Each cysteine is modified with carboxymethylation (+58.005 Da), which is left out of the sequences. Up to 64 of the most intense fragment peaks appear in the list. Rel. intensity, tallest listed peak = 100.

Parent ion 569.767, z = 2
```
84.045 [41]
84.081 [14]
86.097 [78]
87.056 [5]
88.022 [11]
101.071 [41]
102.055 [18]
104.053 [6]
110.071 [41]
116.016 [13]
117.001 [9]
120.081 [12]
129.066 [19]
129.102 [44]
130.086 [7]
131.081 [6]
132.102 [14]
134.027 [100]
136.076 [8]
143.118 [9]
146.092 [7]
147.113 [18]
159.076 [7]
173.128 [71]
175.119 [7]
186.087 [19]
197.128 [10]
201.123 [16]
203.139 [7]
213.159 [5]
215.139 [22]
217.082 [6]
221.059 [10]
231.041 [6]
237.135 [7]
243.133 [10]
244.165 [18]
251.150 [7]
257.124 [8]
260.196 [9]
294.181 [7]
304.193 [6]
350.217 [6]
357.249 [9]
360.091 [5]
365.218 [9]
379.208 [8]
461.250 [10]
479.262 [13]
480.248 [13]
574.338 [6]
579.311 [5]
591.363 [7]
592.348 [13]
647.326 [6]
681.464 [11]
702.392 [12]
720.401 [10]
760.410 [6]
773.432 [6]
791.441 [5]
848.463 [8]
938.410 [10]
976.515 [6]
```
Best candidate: SLDDEVN[+0.9840]AFK
Certainty: highly likely, 85%
Lower-ranked matches: none
PTMs: deamidation on N7
Elemental formula: C49H75N11O20
Theoretical neutral mass: 1137.5190 Da
Explained intensity: 38%
Cleavages seen: 6 of 9
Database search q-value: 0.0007
Observed mass: 1137.519 Da
Residues the ladder does not order: S1-L2, D3-E5
Annotated peaks: imm E-18 = 84.045, imm K-17 = 84.081, imm L/I = 86.097, imm E = 102.055, imm F = 120.081, y1-18 = 129.102, y1-17 = 130.086, y1 = 147.113, a2 = 173.128, b2 = 201.123, y2 = 294.181, y3 = 365.218, y4 = 480.248, y5 = 579.311, y8 = 938.410

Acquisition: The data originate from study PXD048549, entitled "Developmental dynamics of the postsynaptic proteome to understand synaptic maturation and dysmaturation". The study's record names Callithrix jacchus and Mus musculus. The study tracks how the protein composition of the postsynaptic density changes during brain development in mice (2 to 12 weeks) and common marmosets (0 to 24 months) using label-free proteomics of purified postsynaptic density fractions. This dataset holds a single marmoset brain run, so it supports no within-dataset comparison. Sample conditions: health: normal; time: adult; extract: postsynaptic density fraction. The digest was prepared with trypsin. The mass spectrometer used was Q Exactive HF-X, with HCD as the fragmentation method.